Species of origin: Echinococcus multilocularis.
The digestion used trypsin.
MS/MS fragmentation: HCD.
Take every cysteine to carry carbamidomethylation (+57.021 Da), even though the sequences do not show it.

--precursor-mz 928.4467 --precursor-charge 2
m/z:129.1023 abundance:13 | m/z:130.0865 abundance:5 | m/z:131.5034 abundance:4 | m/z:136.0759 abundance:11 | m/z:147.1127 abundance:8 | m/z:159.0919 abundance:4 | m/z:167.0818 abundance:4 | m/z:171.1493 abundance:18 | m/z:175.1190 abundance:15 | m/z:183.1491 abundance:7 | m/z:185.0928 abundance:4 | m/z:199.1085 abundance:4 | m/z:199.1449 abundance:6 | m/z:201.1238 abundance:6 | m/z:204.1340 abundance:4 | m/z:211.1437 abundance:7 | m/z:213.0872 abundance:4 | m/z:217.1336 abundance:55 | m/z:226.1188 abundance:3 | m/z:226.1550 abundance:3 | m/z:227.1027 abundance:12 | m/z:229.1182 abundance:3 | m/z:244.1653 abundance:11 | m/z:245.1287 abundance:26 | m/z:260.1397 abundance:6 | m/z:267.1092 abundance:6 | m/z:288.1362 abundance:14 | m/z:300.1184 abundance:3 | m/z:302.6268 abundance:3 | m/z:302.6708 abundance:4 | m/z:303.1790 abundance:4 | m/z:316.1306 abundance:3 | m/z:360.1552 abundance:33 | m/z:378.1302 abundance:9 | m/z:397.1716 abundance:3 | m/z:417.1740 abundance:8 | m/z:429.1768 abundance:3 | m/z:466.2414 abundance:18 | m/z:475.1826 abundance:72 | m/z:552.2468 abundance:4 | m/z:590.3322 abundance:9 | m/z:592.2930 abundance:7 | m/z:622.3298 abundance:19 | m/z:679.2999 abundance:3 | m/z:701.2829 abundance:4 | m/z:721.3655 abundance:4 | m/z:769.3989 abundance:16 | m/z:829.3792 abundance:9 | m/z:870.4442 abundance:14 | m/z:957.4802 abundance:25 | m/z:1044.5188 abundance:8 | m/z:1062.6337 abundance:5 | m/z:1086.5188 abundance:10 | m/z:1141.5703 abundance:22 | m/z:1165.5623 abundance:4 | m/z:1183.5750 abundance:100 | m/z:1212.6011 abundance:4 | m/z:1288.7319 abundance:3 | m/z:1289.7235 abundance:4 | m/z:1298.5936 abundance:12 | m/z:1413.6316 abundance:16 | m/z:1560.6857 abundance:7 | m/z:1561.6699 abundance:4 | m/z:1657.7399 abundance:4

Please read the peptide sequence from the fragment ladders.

The neutral mass is 1854.879 Da for the 2+ precursor at m/z 928.4467.

The y series goes from the C-terminus, and its starting value is water plus a proton (19.018):
y1 175.1190: +156.1012 = R
y2 303.1790: +128.0600 = Q
y3 466.2414: +163.0624 = Y
y ion 622.3298: +156.0884 = a gap that fits R, or G + V (order open)
y ion 769.3989: +147.0691 = F
y ion 870.4442: +101.0453 = T
y ion 957.4802: +87.0360 = S
y ion 1086.5188: +129.0386 = E
y ion 1183.5750: +97.0562 = P
y ion 1298.5936: +115.0186 = D
y ion 1413.6316: +115.0380 = D
y ion 1560.6857: +147.0541 = F
y ion 1657.7399: +97.0542 = P
Remaining mass between the last y ion and MH+: 198.15 = a mass that would fit V + V

Combined: [198.15]PFDDPESTF[156.0884]YQR. These steps give only the mass of each gap.

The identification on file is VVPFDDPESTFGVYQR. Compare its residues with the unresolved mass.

198.15: VV, 198.137 by calculation
156.0884: GV, 156.090 by calculation
Its calculated mass is 1854.879 Da, and the precursor gives 1854.879.

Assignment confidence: 0.99
Assigned peaks: y1 (175.1190), y2 (303.1790), y3 (466.2414), y5 (622.3298), y6 (769.3989), y7 (870.4442), y8 (957.4802), y9 (1086.5188), y10 (1183.5750), y10²⁺ (592.2930), y11 (1298.5936), y12 (1413.6316), y13 (1560.6857), y14 (1657.7399), y14²⁺ (829.3792), b2 (199.1449), y10-H2O (1165.5623), a2 (171.1493), DP-CO internal (185.0928), PE-CO internal (199.1085), DP internal (213.0872), PF-CO internal (217.1336), PE internal (227.1027), PF internal (245.1287), PFD internal (360.1552), FDD internal (378.1302), PFDD internal (475.1826), PFDDPE internal (701.2829), imm Y (136.0759)